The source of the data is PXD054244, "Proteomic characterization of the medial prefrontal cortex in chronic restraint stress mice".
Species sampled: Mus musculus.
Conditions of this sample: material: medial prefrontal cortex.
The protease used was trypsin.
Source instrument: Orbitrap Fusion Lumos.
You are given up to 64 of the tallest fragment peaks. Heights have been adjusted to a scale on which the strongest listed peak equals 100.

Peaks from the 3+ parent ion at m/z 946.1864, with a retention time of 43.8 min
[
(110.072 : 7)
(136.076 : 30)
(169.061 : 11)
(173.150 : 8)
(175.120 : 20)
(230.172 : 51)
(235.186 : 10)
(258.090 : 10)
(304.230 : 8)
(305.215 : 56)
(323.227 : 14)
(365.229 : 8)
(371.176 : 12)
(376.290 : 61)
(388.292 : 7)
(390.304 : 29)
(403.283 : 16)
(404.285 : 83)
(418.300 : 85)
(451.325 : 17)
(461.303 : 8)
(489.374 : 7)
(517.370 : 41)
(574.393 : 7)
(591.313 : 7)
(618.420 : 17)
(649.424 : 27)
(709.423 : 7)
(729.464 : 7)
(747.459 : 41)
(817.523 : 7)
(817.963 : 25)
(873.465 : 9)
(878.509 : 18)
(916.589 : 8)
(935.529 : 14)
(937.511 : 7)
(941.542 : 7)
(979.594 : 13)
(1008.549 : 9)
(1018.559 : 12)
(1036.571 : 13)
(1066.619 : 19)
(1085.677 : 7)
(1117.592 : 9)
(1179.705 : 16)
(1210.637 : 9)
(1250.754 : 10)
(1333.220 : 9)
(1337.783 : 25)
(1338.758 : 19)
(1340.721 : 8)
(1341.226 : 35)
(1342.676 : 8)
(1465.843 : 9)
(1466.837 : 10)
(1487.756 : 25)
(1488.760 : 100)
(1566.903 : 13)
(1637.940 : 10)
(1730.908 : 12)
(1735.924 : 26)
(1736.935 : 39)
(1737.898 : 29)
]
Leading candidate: [+304.2071]-LVTEMGTYATQSALSSSRPTK[+304.2071]
Assignment confidence: high
Other contenders: none in contention
Cleavages seen: 17 of 20
Source protein: Coatomer subunit beta (Copb1, Q9JIF7)
Neutral mass: 2835.537 Da
Order not shown by the fragments: S16-R18, P19-T20
Matched peaks: imm Y 136.076, tag ion 305.215, a1 390.304, b1 418.300, y1 451.325, a2 489.374, b2 517.370, b3 618.420, y3 649.424, b4-H2O 729.464, b4 747.459, b5 878.509, b6 935.529, y6 979.594, b7-H2O 1018.559, b7 1036.571, y7 1066.619, y8 1179.705, y9 1250.754, y10 1337.783, y11 1465.843, y11 isotope 1466.837, y12 1566.903, y13 1637.940